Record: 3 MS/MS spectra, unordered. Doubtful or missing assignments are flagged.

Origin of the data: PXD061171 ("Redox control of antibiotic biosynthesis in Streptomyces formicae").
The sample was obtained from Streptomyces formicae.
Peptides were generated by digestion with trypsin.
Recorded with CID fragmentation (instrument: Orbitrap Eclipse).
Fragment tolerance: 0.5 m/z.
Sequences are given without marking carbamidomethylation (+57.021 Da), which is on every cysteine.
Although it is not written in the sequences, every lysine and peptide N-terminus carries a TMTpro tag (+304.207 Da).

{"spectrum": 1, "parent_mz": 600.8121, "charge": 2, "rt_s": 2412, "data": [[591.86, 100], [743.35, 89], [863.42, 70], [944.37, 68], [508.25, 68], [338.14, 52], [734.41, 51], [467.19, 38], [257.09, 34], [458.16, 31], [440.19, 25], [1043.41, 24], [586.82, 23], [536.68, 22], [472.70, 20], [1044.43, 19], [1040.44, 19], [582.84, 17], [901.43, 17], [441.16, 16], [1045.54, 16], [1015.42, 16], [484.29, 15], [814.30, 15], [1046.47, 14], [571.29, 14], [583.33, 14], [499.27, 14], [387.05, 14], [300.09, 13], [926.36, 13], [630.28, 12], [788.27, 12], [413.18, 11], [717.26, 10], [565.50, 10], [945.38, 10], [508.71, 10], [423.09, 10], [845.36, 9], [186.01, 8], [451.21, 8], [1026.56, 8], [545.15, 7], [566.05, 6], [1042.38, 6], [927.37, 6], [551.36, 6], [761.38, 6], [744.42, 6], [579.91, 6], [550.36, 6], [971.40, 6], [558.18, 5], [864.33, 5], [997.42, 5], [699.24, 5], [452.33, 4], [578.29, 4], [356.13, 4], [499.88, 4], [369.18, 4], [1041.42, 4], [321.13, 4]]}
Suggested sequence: TNVDEYR, likely
Interpreted peaks: 591.86 is precursor-18^2, 863.42 is b5, 338.14 is y2, 734.41 is b4, 467.19 is y3, 717.26 is b4-17, 845.36 is b5-18, 1026.56 is b6, 864.33 is b5 isotope, 321.13 is y2-17

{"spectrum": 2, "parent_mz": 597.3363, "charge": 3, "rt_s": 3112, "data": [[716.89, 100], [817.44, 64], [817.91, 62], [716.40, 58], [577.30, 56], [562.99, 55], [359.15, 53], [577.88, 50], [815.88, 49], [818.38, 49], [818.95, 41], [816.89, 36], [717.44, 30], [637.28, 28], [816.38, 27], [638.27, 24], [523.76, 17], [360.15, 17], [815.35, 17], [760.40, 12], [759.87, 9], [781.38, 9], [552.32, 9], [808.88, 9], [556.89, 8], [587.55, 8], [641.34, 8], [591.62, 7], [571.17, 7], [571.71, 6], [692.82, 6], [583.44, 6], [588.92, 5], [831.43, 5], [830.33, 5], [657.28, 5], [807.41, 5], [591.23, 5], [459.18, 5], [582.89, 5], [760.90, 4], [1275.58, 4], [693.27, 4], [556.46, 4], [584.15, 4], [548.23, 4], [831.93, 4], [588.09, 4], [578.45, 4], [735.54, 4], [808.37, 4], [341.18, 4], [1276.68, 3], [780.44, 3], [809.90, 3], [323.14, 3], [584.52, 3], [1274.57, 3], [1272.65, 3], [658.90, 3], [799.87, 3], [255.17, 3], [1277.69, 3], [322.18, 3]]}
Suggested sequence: TSLKDYDSPR, near certain
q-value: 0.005 | Residues the ladder does not order: S2-D5
Interpreted peaks: 716.89 is b7^2, 577.30 is b5^2, 359.15 is y3, 637.28 is y5, 360.15 is y3 isotope, 760.40 is b8^2, 808.88 is b9^2, 692.82 is y9^2, 341.18 is y3-18, 658.90 is b6^2, 255.17 is y2-17

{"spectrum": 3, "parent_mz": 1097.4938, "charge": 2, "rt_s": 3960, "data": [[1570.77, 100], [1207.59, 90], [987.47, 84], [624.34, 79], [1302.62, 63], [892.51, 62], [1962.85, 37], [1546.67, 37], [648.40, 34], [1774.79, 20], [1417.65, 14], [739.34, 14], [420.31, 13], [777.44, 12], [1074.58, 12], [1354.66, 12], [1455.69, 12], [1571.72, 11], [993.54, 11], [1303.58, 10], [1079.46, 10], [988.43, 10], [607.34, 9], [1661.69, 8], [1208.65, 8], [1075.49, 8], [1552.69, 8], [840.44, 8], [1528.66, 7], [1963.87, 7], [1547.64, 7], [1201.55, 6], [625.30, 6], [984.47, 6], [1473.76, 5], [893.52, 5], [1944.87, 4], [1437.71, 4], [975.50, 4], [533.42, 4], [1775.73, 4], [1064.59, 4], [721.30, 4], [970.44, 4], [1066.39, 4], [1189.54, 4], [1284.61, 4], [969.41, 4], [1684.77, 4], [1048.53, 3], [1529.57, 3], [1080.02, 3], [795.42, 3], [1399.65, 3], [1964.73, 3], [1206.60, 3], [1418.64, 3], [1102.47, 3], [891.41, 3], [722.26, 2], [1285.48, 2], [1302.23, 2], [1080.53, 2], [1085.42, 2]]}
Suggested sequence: DIDEDTVDFTDNYDGR, near certain
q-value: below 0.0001 | Residues the ladder does not order: Y13-D14, G15-R16
Interpreted peaks: 1570.77 is b11, 1207.59 is b8, 987.47 is y8, 624.34 is y5, 1302.62 is y11, 892.51 is b5, 1962.85 is b14, 1546.67 is y13, 648.40 is b3, 1774.79 is y15, 1417.65 is y12, 739.34 is y6, 420.31 is b1, 777.44 is b4, 1074.58 is b7-18, 1354.66 is b9, 1455.69 is b10, 1571.72 is b11 isotope, 993.54 is b6, 1303.58 is y11 isotope, 988.43 is y8 isotope, 607.34 is y5-17, 1661.69 is y14, 1208.65 is b8 isotope, 1075.49 is b7-18 isotope, 1552.69 is b11-18, 840.44 is y7, 1528.66 is y13-18, 1963.87 is b14 isotope, 1547.64 is y13 isotope, 1201.55 is y10, 625.30 is y5 isotope, 893.52 is b5 isotope, 1944.87 is b14-18, 1437.71 is b10-18, 975.50 is b6-18, 533.42 is b2, 1775.73 is y15 isotope, 1064.59 is a7, 721.30 is y6-18, 970.44 is y8-17, 1189.54 is b8-18, 1284.61 is y11-18, 969.41 is y8-18, 1684.77 is b12, 1399.65 is y12-18, 1418.64 is y12 isotope, 1102.47 is y9, 1085.42 is y9-17